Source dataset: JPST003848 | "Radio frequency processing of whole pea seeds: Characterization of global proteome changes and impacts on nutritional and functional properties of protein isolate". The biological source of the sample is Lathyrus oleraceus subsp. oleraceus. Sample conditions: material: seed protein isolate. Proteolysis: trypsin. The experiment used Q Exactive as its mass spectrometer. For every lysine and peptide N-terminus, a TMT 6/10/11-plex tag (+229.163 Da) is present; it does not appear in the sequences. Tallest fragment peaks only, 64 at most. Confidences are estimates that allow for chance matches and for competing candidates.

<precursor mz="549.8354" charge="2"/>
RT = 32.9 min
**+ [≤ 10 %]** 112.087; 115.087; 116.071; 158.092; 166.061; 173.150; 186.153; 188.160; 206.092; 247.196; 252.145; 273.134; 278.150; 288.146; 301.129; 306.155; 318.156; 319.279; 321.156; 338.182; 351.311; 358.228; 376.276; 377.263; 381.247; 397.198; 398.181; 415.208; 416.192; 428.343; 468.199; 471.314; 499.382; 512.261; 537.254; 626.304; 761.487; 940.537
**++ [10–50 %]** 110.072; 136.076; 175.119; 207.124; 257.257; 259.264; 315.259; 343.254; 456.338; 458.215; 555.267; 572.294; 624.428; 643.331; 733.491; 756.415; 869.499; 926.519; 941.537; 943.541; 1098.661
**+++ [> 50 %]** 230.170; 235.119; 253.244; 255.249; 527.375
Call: LLAPHYR [very high]
Modified residues: only the fixed ones
Formula: C49[13C]4H84N13[15N]O11
Monoisotopic mass: 1097.6549 Da
Error: +1.3 ppm
Backbone bonds with an ion: 6 of 6
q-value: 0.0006
Ions assigned: 110.072 is H immonium, 112.087 is R-NH3 immonium, 136.076 is Y immonium, 158.092 is y1-NH3, 175.119 is y1, 230.170 is intact tag, 306.155 is int. APH, 315.259 is a1, 321.156 is y2-NH3, 338.182 is y2, 343.254 is b1, 381.247 is b5++, 398.181 is int. PHY, 428.343 is a2, 456.338 is b2, 458.215 is y3-NH3, 499.382 is a3, 527.375 is b3, 555.267 is y4-NH3, 572.294 is y4, 624.428 is b4, 626.304 is y5-NH3, 643.331 is y5, 733.491 is a5, 756.415 is y6, 761.487 is b5, 1098.661 is precursor